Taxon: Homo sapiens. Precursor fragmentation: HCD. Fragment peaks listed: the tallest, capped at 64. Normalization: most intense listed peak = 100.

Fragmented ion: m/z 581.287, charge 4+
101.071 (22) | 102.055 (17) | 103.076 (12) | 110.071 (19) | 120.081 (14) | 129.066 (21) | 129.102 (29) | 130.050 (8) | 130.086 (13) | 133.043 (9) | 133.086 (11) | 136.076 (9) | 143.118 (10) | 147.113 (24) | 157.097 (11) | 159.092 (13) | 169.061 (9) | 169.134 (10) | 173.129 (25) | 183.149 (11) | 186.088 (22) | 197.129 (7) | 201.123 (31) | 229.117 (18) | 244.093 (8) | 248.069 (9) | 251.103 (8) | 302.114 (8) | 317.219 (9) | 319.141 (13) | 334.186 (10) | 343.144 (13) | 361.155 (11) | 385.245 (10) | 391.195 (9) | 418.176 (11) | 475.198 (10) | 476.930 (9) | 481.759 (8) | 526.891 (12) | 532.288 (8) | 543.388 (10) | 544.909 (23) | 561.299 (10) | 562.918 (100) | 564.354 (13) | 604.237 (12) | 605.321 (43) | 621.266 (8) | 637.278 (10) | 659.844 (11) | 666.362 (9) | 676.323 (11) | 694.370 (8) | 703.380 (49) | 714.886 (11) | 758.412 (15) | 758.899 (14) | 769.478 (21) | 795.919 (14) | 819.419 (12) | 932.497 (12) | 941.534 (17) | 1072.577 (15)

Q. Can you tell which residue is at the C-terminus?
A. The residue is lysine (K).

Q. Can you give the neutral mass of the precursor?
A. It is 2321.119 Da, since (m/z − 1.00728) × 4 gives that value.

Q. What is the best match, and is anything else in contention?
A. C(cam)SLGGEQGQPVHMGDPELLGIK (near certain, 99%)

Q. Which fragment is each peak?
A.
147.113	y1+
317.219	y3+
543.388	y5+
769.478	y7+
385.245	y7++
941.534	y9+
1072.577	y10+
605.321	y11++
703.380	y13++
795.919	y15++
248.069	b2+
361.155	b3+
418.176	b4+
475.198	b5+
604.237	b6+
129.102	y1-H2O+
130.086	y1-NH3+
694.370	y13-H2O++
758.412	y14-H2O++
758.899	y14-NH3++
343.144	b3-H2O+
133.043	a1+
244.093	int GGE
334.186	int PVH
637.278	int PVHMGD
101.071	imm. Q
102.055	imm. E
110.071	imm. H

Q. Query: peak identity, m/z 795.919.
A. m/z 795.919 corresponds to y15++, i.e. the last 15 residues (GQPVHMGDPELLGIK), charge 2+.